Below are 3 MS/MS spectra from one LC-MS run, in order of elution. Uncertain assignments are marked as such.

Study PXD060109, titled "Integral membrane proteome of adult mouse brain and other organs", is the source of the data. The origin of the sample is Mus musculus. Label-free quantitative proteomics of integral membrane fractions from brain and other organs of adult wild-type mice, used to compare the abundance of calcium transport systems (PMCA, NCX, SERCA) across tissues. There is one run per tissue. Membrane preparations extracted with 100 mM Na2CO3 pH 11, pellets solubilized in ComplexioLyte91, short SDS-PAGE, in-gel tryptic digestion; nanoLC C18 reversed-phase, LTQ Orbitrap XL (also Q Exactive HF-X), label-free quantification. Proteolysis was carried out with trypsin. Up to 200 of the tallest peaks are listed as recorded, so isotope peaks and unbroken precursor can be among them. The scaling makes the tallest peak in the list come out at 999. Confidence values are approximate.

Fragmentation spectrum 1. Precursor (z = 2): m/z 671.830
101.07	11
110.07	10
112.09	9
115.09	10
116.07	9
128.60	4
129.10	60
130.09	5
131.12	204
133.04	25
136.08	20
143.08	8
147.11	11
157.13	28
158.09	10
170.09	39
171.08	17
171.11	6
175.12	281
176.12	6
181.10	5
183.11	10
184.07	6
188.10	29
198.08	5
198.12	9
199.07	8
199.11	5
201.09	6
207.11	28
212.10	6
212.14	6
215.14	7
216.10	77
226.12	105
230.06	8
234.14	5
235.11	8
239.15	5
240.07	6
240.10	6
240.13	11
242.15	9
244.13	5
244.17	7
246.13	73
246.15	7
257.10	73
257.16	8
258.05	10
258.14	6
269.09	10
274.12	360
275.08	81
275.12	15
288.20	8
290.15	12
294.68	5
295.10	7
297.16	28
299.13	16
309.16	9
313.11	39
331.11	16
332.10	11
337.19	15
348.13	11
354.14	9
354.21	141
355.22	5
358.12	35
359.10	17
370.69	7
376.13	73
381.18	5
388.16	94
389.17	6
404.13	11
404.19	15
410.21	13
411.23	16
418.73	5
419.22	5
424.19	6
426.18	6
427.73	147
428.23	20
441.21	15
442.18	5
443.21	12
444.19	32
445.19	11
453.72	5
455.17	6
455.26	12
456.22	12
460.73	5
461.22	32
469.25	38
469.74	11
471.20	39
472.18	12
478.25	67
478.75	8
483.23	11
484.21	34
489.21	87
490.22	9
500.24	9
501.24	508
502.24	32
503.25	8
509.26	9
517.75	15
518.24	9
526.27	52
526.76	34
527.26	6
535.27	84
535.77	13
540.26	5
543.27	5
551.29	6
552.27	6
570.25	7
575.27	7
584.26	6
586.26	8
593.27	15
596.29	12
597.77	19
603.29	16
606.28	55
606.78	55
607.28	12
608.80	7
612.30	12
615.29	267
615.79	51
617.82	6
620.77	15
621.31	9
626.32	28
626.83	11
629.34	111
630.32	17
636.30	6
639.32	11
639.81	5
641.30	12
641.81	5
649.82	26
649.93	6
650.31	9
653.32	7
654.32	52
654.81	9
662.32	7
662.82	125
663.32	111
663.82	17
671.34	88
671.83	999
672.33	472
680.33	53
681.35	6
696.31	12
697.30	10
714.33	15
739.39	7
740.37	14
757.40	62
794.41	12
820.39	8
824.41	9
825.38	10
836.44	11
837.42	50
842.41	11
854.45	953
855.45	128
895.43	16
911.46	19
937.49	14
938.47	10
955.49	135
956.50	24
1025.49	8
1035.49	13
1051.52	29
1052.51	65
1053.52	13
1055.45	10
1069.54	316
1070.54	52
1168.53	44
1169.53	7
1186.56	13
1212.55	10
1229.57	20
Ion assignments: 175.12 (y1) | 290.15 (y2) | 404.19 (y3) | 501.24 (y4) | 629.34 (y5) | 757.40 (y6) | 854.45 (y7) | 427.73 (y7^2+) | 955.49 (y8) | 478.25 (y8^2+) | 1069.54 (y9) | 535.27 (y9^2+) | 1229.57 (y10) | 615.29 (y10^2+) | 274.12 (b2) | 388.16 (b3) | 489.21 (b4) | 586.26 (b5) | 714.33 (b6) | 842.41 (b7) | 1168.53 (b10) | 158.09 (y1-17) | 483.23 (y4-18) | 484.21 (y4-17) | 740.37 (y6-17) | 370.69 (y6-17^2+) | 836.44 (y7-18) | 837.42 (y7-17) | 418.73 (y7-18^2+) | 419.22 (y7-17^2+) | 937.49 (y8-18) | 938.47 (y8-17) | 469.25 (y8-18^2+) | 469.74 (y8-17^2+) | 1051.52 (y9-18) | 1052.51 (y9-17) | 526.27 (y9-18^2+) | 526.76 (y9-17^2+) | 1212.55 (y10-17) | 606.28 (y10-18^2+) | 606.78 (y10-17^2+) | 471.20 (b4-18) | 472.18 (b4-17) | 696.31 (b6-18) | 697.30 (b6-17) | 824.41 (b7-18) | 825.38 (b7-17) | 1035.49 (b9-18) | 246.13 (a2) | 461.22 (a4) | 662.82 (p-18^2+) | 663.32 (p-17^2+) | 671.83 (p^2+) | 171.11 (internal-TP-28) | 181.10 (internal-TP-18) | 188.10 (internal-NT-28) | 198.12 (internal-PQ-28) | 199.11 (internal-TP) | 212.10 (internal-PN) | 216.10 (internal-NT) | 226.12 (internal-PQ) | 257.16 (internal-QK) | 275.08 (internal-C[Carbamidomethyl]N) | 354.21 (internal-PQK) | 358.12 (internal-C[Carbamidomethyl]NT-18) | 376.13 (internal-C[Carbamidomethyl]NT) | 441.21 (internal-NTPQ) | 680.33 (internal-PQKPND) | 101.07 (Imm-Q) | 112.09 (Imm-R-17) | 133.04 (Imm-C(cam)) | 176.12 (y1 isotope) | 275.12 (b2 isotope) | 355.22 (internal-PQK isotope) | 389.17 (b3 isotope) | 428.23 (y7^2+ isotope) | 478.75 (y8^2+ isotope) | 490.22 (b4 isotope) | 502.24 (y4 isotope) | 527.26 (y9-17^2+ isotope) | 535.77 (y9^2+ isotope) | 615.79 (y10^2+ isotope) | 663.82 (p-17^2+ isotope) | 672.33 (p^2+ isotope) | 855.45 (y7 isotope) | 956.50 (y8 isotope) | 1053.52 (y9-17 isotope) | 1070.54 (y9 isotope) | 1169.53 (b10 isotope)
First choice: LC[Carbamidomethyl]NTPQKPNDR
Reliability: 0.99
Runners-up: none
Modified residues: carbamidomethylation on C2; Matched intensity: 81%; From protein: Long-chain fatty acid transport protein 2 (Slc27a2, O35488); Order not shown by the fragments: none

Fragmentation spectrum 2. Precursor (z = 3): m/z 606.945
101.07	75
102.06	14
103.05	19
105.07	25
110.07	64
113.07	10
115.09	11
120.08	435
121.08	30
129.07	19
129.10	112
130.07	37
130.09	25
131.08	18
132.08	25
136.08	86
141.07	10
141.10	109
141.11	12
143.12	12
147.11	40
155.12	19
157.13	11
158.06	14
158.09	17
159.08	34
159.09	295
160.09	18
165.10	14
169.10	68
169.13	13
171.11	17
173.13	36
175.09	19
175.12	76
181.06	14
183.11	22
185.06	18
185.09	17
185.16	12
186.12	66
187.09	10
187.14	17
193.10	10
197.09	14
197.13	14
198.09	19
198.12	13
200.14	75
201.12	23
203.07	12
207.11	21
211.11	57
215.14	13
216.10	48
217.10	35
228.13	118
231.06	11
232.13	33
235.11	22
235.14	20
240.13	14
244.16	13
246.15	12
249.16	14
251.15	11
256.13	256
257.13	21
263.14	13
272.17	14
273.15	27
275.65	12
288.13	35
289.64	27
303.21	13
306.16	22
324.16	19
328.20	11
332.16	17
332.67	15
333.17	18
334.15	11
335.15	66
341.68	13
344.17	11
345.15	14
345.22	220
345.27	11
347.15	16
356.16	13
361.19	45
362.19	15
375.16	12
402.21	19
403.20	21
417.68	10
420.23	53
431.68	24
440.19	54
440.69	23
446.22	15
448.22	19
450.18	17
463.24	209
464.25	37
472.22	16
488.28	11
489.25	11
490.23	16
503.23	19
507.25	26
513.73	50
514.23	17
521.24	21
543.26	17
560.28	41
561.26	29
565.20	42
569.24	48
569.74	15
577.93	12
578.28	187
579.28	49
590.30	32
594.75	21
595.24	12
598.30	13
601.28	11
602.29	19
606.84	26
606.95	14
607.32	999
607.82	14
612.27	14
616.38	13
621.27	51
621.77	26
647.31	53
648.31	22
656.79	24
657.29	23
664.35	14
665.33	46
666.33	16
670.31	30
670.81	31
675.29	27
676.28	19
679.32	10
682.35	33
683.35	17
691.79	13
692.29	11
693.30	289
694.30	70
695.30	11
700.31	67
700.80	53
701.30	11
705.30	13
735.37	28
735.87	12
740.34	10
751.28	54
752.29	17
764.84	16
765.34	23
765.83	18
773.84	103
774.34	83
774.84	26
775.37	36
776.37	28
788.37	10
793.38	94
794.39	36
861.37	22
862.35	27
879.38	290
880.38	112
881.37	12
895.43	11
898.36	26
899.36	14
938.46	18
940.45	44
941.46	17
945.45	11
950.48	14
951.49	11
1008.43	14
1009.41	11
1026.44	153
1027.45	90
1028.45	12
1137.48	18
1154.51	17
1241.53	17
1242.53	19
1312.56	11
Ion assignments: 147.11 (y1) | 303.21 (y2) | 463.24 (y3) | 232.13 (y3^2+) | 578.28 (y4) | 289.64 (y4^2+) | 693.30 (y5) | 347.15 (y5^2+) | 879.38 (y6) | 440.19 (y6^2+) | 1026.44 (y7) | 513.73 (y7^2+) | 1154.51 (y8) | 1241.53 (y9) | 621.27 (y9^2+) | 656.79 (y10^2+) | 700.31 (y11^2+) | 773.84 (y12^2+) | 577.93 (y13^3+) | 273.15 (b2) | 420.23 (b3) | 507.25 (b4) | 665.33 (b6) | 333.17 (b6^2+) | 793.38 (b7) | 940.45 (b8) | 129.10 (y1-18) | 130.09 (y1-17) | 446.22 (y3-17) | 675.29 (y5-18) | 676.28 (y5-17) | 861.37 (y6-18) | 862.35 (y6-17) | 431.68 (y6-17^2+) | 1008.43 (y7-18) | 1137.48 (y8-17) | 569.24 (y8-17^2+) | 691.79 (y11-17^2+) | 256.13 (b2-17) | 402.21 (b3-18) | 403.20 (b3-17) | 489.25 (b4-18) | 490.23 (b4-17) | 560.28 (b5-18) | 647.31 (b6-18) | 324.16 (b6-18^2+) | 775.37 (b7-18) | 612.27 (b10-18^2+) | 131.08 (internal-SA-28) | 141.07 (internal-SA-18) | 159.08 (internal-SA) | 198.09 (internal-SQ-18) | 203.07 (internal-DD-28) | 207.11 (internal-FS-28) | 216.10 (internal-SQ) | 217.10 (internal-FS-18) | 231.06 (internal-DD) | 235.11 (internal-FS) | 306.16 (internal-FW-28) | 334.15 (internal-FW) | 101.07 (Imm-Q) | 120.08 (Imm-F) | 159.09 (Imm-W) | 121.08 (Imm-F isotope) | 160.09 (Imm-W isotope) | 257.13 (b2-17 isotope) | 440.69 (y6^2+ isotope) | 464.25 (y3 isotope) | 514.23 (y7^2+ isotope) | 569.74 (y8-17^2+ isotope) | 579.28 (y4 isotope) | 621.77 (y9^2+ isotope) | 657.29 (y10^2+ isotope) | 666.33 (b6 isotope) | 692.29 (y11-17^2+ isotope) | 694.30 (y5 isotope) | 695.30 (y5 2nd isotope) | 774.34 (y12^2+ isotope) | 774.84 (y12^2+ 2nd isotope) | 776.37 (b7-18 isotope) | 794.39 (b7 isotope) | 880.38 (y6 isotope) | 941.46 (b8 isotope) | 1027.45 (y7 isotope) | 1028.45 (y7 2nd isotope) | 1242.53 (y9 isotope)
First choice: SK[Carbamidomethyl]FSASQFWDDC[Carbamidomethyl]RK
Reliability: 0.55
Runners-up: [Carbamidomethyl]-SKFSASQFWDDC[Carbamidomethyl]RK [0.20]
The fragments leave the site open.

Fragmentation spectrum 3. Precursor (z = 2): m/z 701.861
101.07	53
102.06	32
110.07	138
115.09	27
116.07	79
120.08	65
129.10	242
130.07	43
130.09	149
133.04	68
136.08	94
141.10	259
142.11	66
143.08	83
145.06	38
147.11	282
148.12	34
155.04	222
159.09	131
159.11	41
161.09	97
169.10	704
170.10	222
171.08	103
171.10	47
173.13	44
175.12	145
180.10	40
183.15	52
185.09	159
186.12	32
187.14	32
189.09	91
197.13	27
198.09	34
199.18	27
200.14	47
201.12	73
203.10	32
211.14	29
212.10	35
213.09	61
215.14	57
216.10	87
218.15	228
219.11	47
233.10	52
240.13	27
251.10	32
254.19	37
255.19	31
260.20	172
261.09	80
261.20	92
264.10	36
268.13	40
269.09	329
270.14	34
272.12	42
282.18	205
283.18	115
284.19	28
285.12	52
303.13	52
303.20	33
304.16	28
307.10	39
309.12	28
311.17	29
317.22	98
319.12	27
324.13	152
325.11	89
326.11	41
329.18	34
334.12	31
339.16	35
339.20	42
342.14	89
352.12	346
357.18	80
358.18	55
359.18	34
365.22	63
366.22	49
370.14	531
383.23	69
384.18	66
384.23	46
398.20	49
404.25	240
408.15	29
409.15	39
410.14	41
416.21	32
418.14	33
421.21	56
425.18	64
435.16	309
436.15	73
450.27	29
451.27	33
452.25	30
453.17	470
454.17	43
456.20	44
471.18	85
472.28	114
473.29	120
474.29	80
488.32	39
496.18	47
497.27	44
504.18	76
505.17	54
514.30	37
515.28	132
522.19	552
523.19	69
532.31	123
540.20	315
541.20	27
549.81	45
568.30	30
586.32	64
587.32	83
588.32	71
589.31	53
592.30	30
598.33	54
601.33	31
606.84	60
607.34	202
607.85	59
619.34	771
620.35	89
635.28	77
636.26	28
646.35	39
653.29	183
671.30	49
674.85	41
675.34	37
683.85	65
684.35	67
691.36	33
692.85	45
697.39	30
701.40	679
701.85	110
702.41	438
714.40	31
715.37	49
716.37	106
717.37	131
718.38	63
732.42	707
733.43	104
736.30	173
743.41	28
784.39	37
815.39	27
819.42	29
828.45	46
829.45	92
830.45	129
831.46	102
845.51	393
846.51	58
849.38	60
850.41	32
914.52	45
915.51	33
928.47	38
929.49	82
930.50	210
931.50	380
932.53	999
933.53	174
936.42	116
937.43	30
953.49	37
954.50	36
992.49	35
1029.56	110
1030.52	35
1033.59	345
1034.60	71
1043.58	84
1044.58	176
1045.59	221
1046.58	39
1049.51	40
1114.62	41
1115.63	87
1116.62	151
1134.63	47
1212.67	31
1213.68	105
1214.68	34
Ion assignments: 147.11 (y1) | 218.15 (y2) | 317.22 (y3) | 404.25 (y4) | 532.31 (y5) | 619.34 (y6) | 732.42 (y7) | 845.51 (y8) | 1033.59 (y10) | 1134.63 (y11) | 155.04 (b2) | 269.09 (b3) | 370.14 (b4) | 471.18 (b5) | 671.30 (b7) | 784.39 (b8) | 129.10 (y1-18) | 130.09 (y1-17) | 200.14 (y2-18) | 201.12 (y2-17) | 514.30 (y5-18) | 515.28 (y5-17) | 601.33 (y6-18) | 915.51 (y9-17) | 1116.62 (y11-18) | 352.12 (b4-18) | 453.17 (b5-18) | 540.20 (b6-18) | 653.29 (b7-18) | 342.14 (a4) | 692.85 (p-18^2+) | 161.09 (internal-TS-28) | 171.08 (internal-TS-18) | 185.09 (internal-TT-18) | 189.09 (internal-TS) | 198.09 (internal-NT-18) | 203.10 (internal-TT) | 216.10 (internal-NT) | 285.12 (internal-SQS-18) | 303.13 (internal-SQS) | 311.17 (internal-LSQ-18) | 329.18 (internal-LSQ) | 416.21 (internal-LSQS) | 101.07 (Imm-Q) | 148.12 (y1 isotope) | 541.20 (b6-18 isotope) | 620.35 (y6 isotope) | 733.43 (y7 isotope) | 846.51 (y8 isotope) | 1034.60 (y10 isotope)
First choice: GN[Ammonia-loss]NTTSLLSQSVAK
Reliability: 0.55
Runners-up: GNN[Ammonia-loss]TTSLLSQSVAK [0.20]
The fragments leave the site open.